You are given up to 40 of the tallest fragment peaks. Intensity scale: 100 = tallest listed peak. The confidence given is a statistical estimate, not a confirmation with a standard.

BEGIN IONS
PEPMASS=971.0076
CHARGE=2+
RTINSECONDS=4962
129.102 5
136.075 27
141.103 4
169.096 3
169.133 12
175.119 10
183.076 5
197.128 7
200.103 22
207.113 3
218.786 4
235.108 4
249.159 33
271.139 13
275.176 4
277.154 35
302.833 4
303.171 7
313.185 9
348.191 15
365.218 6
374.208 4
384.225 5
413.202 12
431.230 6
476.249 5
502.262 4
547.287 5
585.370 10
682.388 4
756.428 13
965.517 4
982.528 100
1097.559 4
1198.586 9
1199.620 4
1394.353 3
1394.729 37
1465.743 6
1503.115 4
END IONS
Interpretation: YLAQAPVTDPEGNPTIVR
Assignment confidence: high
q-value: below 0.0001; Source protein: DNA topoisomerase 1 (topA, B4EW25); Measured neutral mass: 1940.001 Da; Stretches of unproven order: Y1-L2, P6-T8, P10-E11, G12-N13, P14-V17
Explained peaks:
  136.075 immonium Y
  141.103 AP-CO internal
  169.096 AP internal
  169.133 PV-CO internal
  175.119 y1
  197.128 PV internal
  200.103 AQ internal
  249.159 a2
  271.139 AQA internal
  277.154 b2
  313.185 LAQ internal
  348.191 b3
  384.225 LAQA internal
  413.202 PVTD internal
  476.249 b4
  547.287 b5
  585.370 y5
  682.388 y6-NH3
  756.428 y7
  982.528 y9
  1097.559 y10
  1394.729 y13

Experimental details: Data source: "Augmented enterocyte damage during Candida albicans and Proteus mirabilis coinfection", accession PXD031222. Organisms in this study: Candida albicans and Proteus mirabilis HI4320. The digest was prepared with trypsin. Spectra from Q Exactive HF.